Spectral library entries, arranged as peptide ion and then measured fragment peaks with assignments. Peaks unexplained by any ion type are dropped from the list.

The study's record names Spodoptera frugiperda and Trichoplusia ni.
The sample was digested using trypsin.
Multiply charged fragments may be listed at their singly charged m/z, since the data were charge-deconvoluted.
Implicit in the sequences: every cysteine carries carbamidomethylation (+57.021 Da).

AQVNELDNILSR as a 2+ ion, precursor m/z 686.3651
mz[158.093]=3 y(1)-NH3;
mz[172.108]=5 a(2);
mz[173.129]=5 int(LS-CO);
mz[175.119]=26 y(1);
mz[183.077]=39 b(2)-NH3;
mz[183.112]=6 int(LS-H2O);
mz[186.124]=3 int(VN-CO);
mz[199.180]=4 int(IL-CO);
mz[200.103]=100 b(2);
mz[200.139]=5 int(QV-CO);
mz[201.124]=6 int(LS);
mz[202.082]=2 int(DN-CO);
mz[214.118]=7 int(VN);
mz[215.139]=5 int(EL-CO);
mz[216.097]=2 int(NE-CO);
mz[226.082]=4 int(NE-H2O);
mz[227.175]=3 int(IL);
mz[228.135]=6 int(QV);
mz[229.118]=3 int(LD);
mz[230.077]=3 int(DN);
mz[243.134]=3 int(EL);
mz[244.093]=9 int(NE);
mz[245.128]=8 y(2)-NH3;
mz[262.151]=14 y(2);
mz[299.171]=11 b(3);
mz[325.151]=4 int(VNE-H2O);
mz[343.164]=8 int(VNE);
mz[357.179]=3 int(NEL);
mz[358.210]=3 y(3)-NH3;
mz[375.235]=13 y(3);
mz[396.188]=3 b(4)-NH3;
mz[488.319]=5 y(4);
mz[585.334]=3 y(5)-NH3;
mz[602.362]=39 y(5);
mz[700.360]=2 y(6)-NH3;
mz[717.390]=31 y(6);
mz[830.474]=35 y(7);
mz[941.510]=5 y(8)-H2O;
mz[959.516]=25 y(8);
mz[1055.547]=2 y(9)-H2O;
mz[1056.531]=10 y(9)-NH3;
mz[1073.558]=63 y(9);
mz[1155.609]=5 y(10)-NH3;
mz[1172.627]=57 y(10)
Posterior probability: 0.99

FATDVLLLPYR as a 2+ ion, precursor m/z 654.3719
mz[120.081]=100 imm. F;
mz[136.076]=3 imm. Y;
mz[145.097]=2 int(AT-CO);
mz[155.081]=2 int(AT-H2O);
mz[157.108]=1 y(1)-H2O;
mz[158.092]=2 y(1)-NH3;
mz[173.092]=5 int(AT);
mz[175.119]=28 y(1);
mz[183.149]=2 int(LP-CO);
mz[185.165]=3 int(VL-CO);
mz[187.108]=4 int(DV-CO);
mz[189.087]=3 int(TD-CO);
mz[191.118]=55 a(2);
mz[199.071]=4 int(TD-H2O);
mz[199.180]=3 int(LL-CO);
mz[211.144]=2 int(LP);
mz[213.160]=6 int(VL);
mz[215.102]=4 int(DV);
mz[217.081]=15 int(TD);
mz[219.113]=50 b(2);
mz[227.175]=6 int(LL);
mz[233.128]=5 int(PY-CO);
mz[261.123]=7 int(PY);
mz[270.108]=8 int(ATD-H2O);
mz[288.119]=8 int(ATD);
mz[298.139]=6 int(TDV-H2O);
mz[302.149]=5 b(3)-H2O;
mz[316.150]=17 int(TDV);
mz[320.157]=11 b(3);
mz[326.243]=4 int(VLL);
mz[328.186]=7 int(DVL);
mz[338.181]=2 y(2);
mz[387.186]=6 int(ATDV);
mz[417.176]=7 b(4)-H2O;
mz[417.224]=2 y(3)-H2O;
mz[418.209]=33 y(3)-NH3;
mz[429.234]=6 int(TDVL);
mz[435.186]=9 b(4);
mz[435.236]=57 y(3);
mz[441.269]=3 int(DVLL);
mz[506.259]=5 a(5);
mz[516.244]=5 b(5)-H2O;
mz[531.292]=7 y(4)-NH3;
mz[534.255]=4 b(5);
mz[548.320]=51 y(4);
mz[619.345]=1 a(6);
mz[629.328]=3 b(6)-H2O;
mz[647.340]=2 b(6);
mz[661.403]=68 y(5);
mz[742.408]=1 b(7)-H2O;
mz[757.457]=1 y(6)-NH3;
mz[774.486]=85 y(6);
mz[873.554]=37 y(7);
mz[988.581]=27 y(8);
mz[1071.617]=2 y(9)-H2O;
mz[1089.629]=36 y(9);
mz[1160.666]=9 y(10)
Posterior probability: 0.99